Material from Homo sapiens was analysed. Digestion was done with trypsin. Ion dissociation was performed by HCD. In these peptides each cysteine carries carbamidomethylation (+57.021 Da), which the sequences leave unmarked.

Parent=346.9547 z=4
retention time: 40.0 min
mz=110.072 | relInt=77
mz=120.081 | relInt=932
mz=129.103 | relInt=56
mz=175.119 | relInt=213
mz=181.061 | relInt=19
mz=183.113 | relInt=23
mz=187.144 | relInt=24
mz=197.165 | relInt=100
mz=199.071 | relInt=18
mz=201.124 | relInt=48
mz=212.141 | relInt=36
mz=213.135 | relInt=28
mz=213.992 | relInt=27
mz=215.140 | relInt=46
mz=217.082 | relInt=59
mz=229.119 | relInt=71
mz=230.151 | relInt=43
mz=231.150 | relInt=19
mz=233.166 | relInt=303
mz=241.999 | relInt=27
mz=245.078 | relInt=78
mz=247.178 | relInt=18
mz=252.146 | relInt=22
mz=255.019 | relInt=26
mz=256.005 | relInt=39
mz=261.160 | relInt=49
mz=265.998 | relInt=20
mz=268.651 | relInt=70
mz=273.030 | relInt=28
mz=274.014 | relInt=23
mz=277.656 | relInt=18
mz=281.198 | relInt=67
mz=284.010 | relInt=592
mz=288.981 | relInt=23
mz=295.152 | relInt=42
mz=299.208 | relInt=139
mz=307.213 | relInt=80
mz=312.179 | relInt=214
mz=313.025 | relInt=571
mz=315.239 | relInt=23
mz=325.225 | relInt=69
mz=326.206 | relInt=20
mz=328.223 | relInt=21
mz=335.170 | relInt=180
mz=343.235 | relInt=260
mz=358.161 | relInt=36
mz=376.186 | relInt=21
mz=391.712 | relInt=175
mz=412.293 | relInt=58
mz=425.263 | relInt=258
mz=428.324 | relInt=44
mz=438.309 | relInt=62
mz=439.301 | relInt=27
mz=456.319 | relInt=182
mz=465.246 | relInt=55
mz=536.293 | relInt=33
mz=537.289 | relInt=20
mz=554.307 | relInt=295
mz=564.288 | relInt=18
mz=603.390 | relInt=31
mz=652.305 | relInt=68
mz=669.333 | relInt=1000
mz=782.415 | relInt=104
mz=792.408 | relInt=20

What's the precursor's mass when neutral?
That works out to 1383.790 Da: (m/z − 1.00728) × 4.

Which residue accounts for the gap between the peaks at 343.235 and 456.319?
The match is leucine or isoleucine (L/I): gap 113.084, residue mass 113.084.

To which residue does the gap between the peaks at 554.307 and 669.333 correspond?
Here the gap is 115.026, a match for aspartate (D) with its residue mass of 115.027.

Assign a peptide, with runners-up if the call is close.
#1 KTILFIDEIHR, near certain

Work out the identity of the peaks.
175.119 (y1) | 312.179 (y2) | 425.263 (y3) | 213.135 (y3²⁺) | 554.307 (y4) | 277.656 (y4²⁺) | 669.333 (y5) | 335.170 (y5²⁺) | 782.415 (y6) | 391.712 (y6²⁺) | 465.246 (y7²⁺) | 230.151 (b2) | 343.235 (b3) | 456.319 (b4) | 603.390 (b5) | 295.152 (y2-NH3) | 536.293 (y4-H2O) | 268.651 (y4-H2O²⁺) | 652.305 (y5-NH3) | 212.141 (b2-H2O) | 325.225 (b3-H2O) | 326.206 (b3-NH3) | 438.309 (b4-H2O) | 315.239 (a3) | 428.324 (a4) | 187.144 (int(TI-CO)) | 201.124 (int(ID-CO)) | 215.140 (int(TI)) | 217.082 (int(DE-CO)) | 229.119 (int(ID)) | 233.166 (int(LF-CO)) | 245.078 (int(DE)) | 261.160 (int(LF)) | 328.223 (int(TIL)) | 358.161 (int(IDE)) | 376.186 (int(FID)) | 110.072 (imm(H)) | 120.081 (imm(F))

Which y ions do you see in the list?
y1, y2, y3, y4, y5, y6 and y7.

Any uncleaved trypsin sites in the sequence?
Yes, 1; the enzyme did not cut after K1.